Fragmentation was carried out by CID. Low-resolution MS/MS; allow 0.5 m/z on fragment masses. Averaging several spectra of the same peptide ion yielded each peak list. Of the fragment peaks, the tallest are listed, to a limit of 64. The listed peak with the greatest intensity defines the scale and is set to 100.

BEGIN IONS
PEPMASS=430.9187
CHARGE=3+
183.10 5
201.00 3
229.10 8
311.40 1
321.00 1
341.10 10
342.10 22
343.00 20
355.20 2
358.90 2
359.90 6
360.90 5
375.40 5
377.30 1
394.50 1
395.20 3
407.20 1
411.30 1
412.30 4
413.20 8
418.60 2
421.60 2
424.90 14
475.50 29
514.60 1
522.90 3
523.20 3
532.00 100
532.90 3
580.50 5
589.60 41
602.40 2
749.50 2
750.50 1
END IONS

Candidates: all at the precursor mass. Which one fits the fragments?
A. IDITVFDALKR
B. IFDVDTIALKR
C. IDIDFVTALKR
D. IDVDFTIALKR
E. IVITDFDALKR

A, which is IDITVFDALKR. A count of matched b and y ions gives 9 for A, 2 for B, 5 for C, 4 for D and 4 for E.

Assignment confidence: 99%
Ions assigned: 201.00 = a2, 229.10 = b2, 342.10 = b3, 375.40 = y6(2+), 424.90 = y7(2+), 475.50 = y8(2+), 522.90 = y9-18(2+), 532.00 = y9(2+), 580.50 = y10-18(2+), 589.60 = y10(2+)